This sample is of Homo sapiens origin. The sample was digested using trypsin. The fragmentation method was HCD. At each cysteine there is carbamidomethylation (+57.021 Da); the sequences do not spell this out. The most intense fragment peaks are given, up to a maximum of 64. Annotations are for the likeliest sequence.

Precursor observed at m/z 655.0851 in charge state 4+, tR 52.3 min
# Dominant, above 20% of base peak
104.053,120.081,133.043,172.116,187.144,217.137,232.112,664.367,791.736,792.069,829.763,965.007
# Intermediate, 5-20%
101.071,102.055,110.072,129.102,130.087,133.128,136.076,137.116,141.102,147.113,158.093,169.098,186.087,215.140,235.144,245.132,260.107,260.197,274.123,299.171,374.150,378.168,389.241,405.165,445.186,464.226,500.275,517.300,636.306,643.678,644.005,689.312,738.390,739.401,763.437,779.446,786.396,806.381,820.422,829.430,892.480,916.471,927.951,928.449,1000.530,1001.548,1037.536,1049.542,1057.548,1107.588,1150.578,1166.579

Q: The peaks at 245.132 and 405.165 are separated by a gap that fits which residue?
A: The step is 160.033; cysteine (C) with carbamidomethylation has residue mass 160.031 and matches it.

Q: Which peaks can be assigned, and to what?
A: [(147.113, "y1"), (260.197, "y2"), (389.241, "y3"), (517.300, "y4"), (664.367, "y5"), (763.437, "y6"), (892.480, "y7"), (1150.578, "y11"), (965.007, "y18²⁺"), (643.678, "y18³⁺"), (1000.530, "y19²⁺"), (1057.548, "y20²⁺"), (738.390, "y21³⁺"), (791.736, "y22³⁺"), (829.430, "y23³⁺"), (245.132, "b2"), (405.165, "b3"), (689.312, "b6"), (927.951, "b18²⁺"), (129.102, "y1-H2O"), (130.087, "y1-NH3"), (500.275, "y4-NH3"), (217.137, "a2"), (141.102, "AP-CO internal"), (158.093, "NA-CO internal"), (169.098, "AP internal"), (186.087, "NA internal"), (232.112, "CV-CO internal"), (260.107, "CV internal"), (274.123, "LC internal"), (374.150, "CVN internal"), (445.186, "CVNA internal"), (101.071, "immonium Q"), (102.055, "immonium E"), (104.053, "immonium M"), (120.081, "immonium F"), (133.043, "immonium C(cam)"), (792.069, "y22³⁺ M+1"), (829.763, "y23³⁺ M+1"), (928.449, "b18²⁺ M+1")]

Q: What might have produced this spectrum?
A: MLCVNAPPKKAQEGGGSEVFQELK
Est. probability: 99%

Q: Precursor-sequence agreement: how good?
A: Using the theoretical m/z of 655.0833, one obtains an error of +2.8 ppm.

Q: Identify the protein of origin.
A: Protein FAM98A (FAM98A, Q8NCA5), residues 124 to 147.

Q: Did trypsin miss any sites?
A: The count is 2, after K9 and K10.